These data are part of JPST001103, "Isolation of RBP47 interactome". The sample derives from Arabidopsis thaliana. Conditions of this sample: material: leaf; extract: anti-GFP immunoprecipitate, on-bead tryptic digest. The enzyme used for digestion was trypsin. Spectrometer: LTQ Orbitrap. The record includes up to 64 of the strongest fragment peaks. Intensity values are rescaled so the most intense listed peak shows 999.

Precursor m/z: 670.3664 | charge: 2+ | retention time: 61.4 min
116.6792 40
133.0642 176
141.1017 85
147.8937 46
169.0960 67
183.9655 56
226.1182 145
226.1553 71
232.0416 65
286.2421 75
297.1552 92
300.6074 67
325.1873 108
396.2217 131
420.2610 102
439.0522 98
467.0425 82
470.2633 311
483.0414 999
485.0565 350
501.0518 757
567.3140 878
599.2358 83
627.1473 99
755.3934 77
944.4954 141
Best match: APQVYTIPPPKE
Est. probability: 0.90
Modified residues: none; Calculated monoisotopic mass: 1338.7184 Da; Mass error: -0.1 ppm; Matched intensity: 37%
Identified fragments:
141.1017: a2
169.0960: b2
297.1552: b3
325.1873: int(PQV)
396.2217: b4
420.2610: int(PPPK)
470.2633: y4
567.3140: y5
944.4954: y8